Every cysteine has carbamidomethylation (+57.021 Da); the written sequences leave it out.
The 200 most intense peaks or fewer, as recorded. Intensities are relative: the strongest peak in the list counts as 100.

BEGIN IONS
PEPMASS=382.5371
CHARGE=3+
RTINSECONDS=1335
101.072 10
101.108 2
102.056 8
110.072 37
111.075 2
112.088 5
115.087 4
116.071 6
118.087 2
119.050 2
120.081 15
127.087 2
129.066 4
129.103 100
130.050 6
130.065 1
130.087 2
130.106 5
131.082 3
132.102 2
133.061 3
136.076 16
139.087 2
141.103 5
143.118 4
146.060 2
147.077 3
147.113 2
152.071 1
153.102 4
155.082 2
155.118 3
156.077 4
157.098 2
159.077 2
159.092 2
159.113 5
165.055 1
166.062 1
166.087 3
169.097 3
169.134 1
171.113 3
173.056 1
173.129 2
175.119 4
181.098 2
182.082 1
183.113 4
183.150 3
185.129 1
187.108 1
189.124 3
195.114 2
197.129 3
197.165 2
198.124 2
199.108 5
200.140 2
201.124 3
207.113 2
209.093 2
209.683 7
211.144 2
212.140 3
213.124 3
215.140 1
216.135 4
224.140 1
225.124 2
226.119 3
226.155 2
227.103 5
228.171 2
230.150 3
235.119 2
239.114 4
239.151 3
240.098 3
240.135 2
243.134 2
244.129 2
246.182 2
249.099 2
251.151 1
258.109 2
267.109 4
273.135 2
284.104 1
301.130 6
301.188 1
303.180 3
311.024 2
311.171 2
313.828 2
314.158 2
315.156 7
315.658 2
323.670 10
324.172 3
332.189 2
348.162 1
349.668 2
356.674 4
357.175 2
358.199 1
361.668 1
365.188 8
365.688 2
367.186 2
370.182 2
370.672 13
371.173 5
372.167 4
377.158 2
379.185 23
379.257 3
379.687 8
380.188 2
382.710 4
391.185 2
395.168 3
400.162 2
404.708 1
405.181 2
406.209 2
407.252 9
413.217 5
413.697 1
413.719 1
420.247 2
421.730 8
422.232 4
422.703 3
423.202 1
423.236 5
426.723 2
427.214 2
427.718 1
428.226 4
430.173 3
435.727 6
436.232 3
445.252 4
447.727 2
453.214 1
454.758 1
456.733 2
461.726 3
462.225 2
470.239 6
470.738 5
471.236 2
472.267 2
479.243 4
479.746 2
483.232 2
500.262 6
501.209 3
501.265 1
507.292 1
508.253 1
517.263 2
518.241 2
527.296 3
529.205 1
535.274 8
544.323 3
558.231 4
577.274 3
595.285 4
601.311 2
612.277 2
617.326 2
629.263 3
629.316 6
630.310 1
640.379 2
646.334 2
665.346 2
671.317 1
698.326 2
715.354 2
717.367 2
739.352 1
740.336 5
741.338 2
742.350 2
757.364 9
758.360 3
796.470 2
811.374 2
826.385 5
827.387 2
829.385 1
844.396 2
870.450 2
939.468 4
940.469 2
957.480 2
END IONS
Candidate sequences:
1. KAYHEQLSVA: 99%
Modified residues: none
Error: +1.6 ppm
Peptide ends: one end was not made by the enzyme
Order not shown by the fragments: K1-A2, Y3-H4, V9-A10
Peak identities: 101.07 is Q immonium, 101.11 is a1, 102.06 is E immonium, 110.07 is H immonium, 111.08 is H immonium isotope, 136.08 is Y immonium, 171.11 is y2-H2O, 183.11 is b2-NH3, 189.12 is y2, 200.14 is b2, 315.16 is b5++, 315.66 is b5++ isotope, 370.18 is b6-H2O++, 370.67 is b6-NH3++, 371.17 is b6-NH3++ isotope, 372.17 is internal AYH, 377.16 is internal HEQ-H2O, 379.19 is b6++, 379.69 is b6++ isotope, 380.19 is b6++ 2nd isotope, 395.17 is internal HEQ, 426.72 is b7-H2O++, 427.21 is b7-NH3++, 427.72 is b7-NH3++ isotope, 430.17 is internal YHE, 435.73 is b7++, 436.23 is b7++ isotope, 470.24 is b8-H2O++, 470.74 is b8-H2O++ isotope, 471.24 is b8-H2O++ 2nd isotope, 472.27 is a4, 479.24 is b8++, 479.75 is b8++ isotope, 483.23 is b4-NH3, 500.26 is b4, 501.21 is internal AYHE, 501.27 is b4 isotope, 508.25 is internal HEQL, 558.23 is internal YHEQ, 612.28 is b5-NH3, 739.35 is b6-H2O, 740.34 is b6-NH3, 741.34 is b6-NH3 isotope, 757.36 is b6, 870.45 is b7, 939.47 is b8-H2O, 940.47 is b8-H2O isotope, 957.48 is b8

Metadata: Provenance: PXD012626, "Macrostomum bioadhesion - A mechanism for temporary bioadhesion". Sample from Macrostomum lignano. Sample details: strain: DV1; material: tail tissue; extract: deglycosylated. Protease: Lys-N. Instrument: Q Exactive; fragmentation: HCD.